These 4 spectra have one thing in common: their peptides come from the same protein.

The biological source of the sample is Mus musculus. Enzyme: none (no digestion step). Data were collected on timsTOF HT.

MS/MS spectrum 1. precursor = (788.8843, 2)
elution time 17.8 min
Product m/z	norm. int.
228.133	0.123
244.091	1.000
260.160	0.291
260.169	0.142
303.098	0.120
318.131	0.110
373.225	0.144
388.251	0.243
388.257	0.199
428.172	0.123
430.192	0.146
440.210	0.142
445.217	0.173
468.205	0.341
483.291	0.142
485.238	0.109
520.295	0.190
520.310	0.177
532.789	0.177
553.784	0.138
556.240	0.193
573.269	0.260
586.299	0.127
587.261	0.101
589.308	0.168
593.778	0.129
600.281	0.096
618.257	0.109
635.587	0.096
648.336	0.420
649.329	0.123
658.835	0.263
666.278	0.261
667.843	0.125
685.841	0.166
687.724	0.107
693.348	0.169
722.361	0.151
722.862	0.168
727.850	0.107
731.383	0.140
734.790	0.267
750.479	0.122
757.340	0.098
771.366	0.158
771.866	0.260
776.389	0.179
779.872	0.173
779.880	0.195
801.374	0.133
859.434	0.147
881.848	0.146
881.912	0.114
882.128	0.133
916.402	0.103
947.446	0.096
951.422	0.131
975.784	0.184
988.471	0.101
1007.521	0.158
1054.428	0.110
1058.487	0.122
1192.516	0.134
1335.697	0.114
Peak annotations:
y2+ +LQ: 260.160
y3+ +K: 388.257
y5+ +EM: 648.336
y6+ +Q: 776.389
y9++ +TQT: 553.784
y12++ +QIN: 731.383
b2+ +DQ: 244.091
b7+: 801.374
b9+ +QE: 1058.487
y7-H2O+: 859.434
y8-NH3+: 988.471
y11-NH3++: 658.835
y12-H2O++: 722.361
y12-NH3++: 722.862
p-H2O++: 779.880
internal-MKL: 373.225
Matches:
  DQINTQTQEMKLQ: 99%

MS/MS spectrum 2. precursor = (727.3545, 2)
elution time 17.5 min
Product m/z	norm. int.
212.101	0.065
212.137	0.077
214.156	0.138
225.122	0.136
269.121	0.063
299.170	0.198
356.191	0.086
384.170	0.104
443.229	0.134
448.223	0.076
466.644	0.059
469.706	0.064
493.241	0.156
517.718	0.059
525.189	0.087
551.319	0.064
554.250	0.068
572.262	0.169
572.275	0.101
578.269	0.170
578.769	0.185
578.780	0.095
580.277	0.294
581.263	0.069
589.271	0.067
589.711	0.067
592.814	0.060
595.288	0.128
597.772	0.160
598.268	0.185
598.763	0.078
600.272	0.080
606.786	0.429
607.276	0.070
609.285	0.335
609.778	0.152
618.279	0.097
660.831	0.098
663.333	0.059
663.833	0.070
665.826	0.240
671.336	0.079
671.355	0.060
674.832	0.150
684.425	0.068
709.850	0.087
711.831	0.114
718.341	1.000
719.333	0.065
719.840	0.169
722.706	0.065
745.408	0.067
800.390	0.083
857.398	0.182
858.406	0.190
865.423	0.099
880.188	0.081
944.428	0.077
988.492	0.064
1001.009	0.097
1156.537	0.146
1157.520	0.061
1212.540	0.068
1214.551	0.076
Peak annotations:
y3+ +HLS: 356.191
y4+ +S: 443.229
y5+ +E: 572.262
y6+ +V: 671.336
y7+ +E: 800.390
y8+ +G: 857.398
y9+ +S: 944.428
y11++ +PN: 578.269
y12+ +G: 1212.540
y12++: 606.786
y13++ +L: 663.333
b3+ +QLG: 299.170
b12++: 618.279
b13++ +L: 674.832
y5-H2O+: 554.250
y12-H2O++: 597.772
y12-NH3++: 598.268
b2-NH3+: 225.122
b5-NH3+: 493.241
b6-NH3+: 580.277
b12-H2O++: 609.285
b12-NH3++: 609.778
b13-H2O++: 665.826
a2+: 214.156
p-H2O++: 718.341
internal-PN: 212.101
y11++ M+1: 578.769
y13++ M+1: 663.833
y8+ M+1: 858.406
Matches:
  QLGPNSGEVESHLS: 99%

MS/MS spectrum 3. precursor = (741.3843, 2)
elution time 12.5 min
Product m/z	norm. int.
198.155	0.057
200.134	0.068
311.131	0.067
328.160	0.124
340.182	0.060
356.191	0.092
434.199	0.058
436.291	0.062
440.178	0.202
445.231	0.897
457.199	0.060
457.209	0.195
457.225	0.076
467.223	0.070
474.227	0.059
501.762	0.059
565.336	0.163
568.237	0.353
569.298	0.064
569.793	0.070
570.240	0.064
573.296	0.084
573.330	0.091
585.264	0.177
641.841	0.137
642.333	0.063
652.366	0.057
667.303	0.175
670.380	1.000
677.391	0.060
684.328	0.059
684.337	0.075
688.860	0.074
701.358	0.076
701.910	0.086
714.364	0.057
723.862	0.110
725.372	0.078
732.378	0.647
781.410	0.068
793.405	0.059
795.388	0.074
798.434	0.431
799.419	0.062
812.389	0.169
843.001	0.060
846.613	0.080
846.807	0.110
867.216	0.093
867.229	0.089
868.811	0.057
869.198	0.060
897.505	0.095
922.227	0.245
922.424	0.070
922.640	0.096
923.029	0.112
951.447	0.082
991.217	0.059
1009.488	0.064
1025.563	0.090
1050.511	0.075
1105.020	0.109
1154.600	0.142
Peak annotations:
y4+: 445.231
y5+ +K: 573.330
y6+ +P: 670.380
y7+ +Q: 798.434
y8+ +V: 897.505
y9+ +Q: 1025.563
y10+ +E: 1154.600
y11++ +Q: 641.841
b3+ +QAQ: 328.160
b4+ +E: 457.209
b5+ +Q: 585.264
b6+ +V: 684.328
b7+ +Q: 812.389
b12++: 688.860
y6-H2O+: 652.366
y7-NH3+: 781.410
y10-NH3++: 569.298
b3-NH3+: 311.131
b4-NH3+: 440.178
b5-NH3+: 568.237
b6-NH3+: 667.303
p-H2O++: 732.378
internal-QVQ: 356.191
internal-PKPL: 436.291
internal-PKPLE: 565.336
Matches:
  QAQEQVQPKPLES: 99%

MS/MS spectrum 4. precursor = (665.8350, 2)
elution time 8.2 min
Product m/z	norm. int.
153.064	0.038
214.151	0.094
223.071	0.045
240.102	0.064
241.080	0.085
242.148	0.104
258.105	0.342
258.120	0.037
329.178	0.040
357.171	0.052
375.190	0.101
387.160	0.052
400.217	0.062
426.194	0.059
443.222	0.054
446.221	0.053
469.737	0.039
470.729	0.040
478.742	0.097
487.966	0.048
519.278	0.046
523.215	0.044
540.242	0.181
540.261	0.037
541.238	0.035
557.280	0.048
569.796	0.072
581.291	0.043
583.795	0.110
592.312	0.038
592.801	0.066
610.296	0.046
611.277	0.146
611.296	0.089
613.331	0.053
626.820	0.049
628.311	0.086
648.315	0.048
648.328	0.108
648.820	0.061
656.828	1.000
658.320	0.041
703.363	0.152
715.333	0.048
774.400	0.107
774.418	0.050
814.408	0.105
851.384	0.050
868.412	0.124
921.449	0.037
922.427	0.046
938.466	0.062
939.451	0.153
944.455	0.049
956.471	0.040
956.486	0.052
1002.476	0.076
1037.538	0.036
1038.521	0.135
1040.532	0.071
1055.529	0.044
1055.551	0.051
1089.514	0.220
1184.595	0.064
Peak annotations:
y3+ +VEQ: 375.190
y4+ +A: 446.221
y6+ +KE: 703.363
y7+ +A: 774.400
y9+ +NN: 1002.476
y10+ +S: 1089.514
b2+ +QL: 242.148
b3+ +S: 329.178
b4+ +N: 443.222
b6+ +NA: 628.311
b9+ +KEA: 956.486
b9++: 478.742
b10+ +V: 1055.551
b11+ +E: 1184.595
b11++: 592.801
y2-H2O+: 258.105
y3-H2O+: 357.171
b4-NH3+: 426.194
b5-NH3+: 540.242
b6-H2O+: 610.296
b6-NH3+: 611.277
b8-NH3+: 868.412
b9-H2O+: 938.466
b9-NH3+: 939.451
b9-H2O++: 469.737
b10-H2O+: 1037.538
b10-NH3+: 1038.521
b10-H2O++: 519.278
b11-H2O++: 583.795
a2+: 214.151
p-H2O++: 656.828
internal-SNNA: 387.160
internal-AKEA: 400.217
Matches:
  QLSNNAKEAVEQ: 99%

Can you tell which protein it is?
Apolipoprotein A-IV (Apoa4, P06728).

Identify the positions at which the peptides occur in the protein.
QLSNNAKEAVEQ (37-48), DQINTQTQEMKLQ (144-156), QLGPNSGEVESHLS (328-341), QAQEQVQPKPLES (383-395).

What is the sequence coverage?
Of 395 residues, they cover 52 (13%).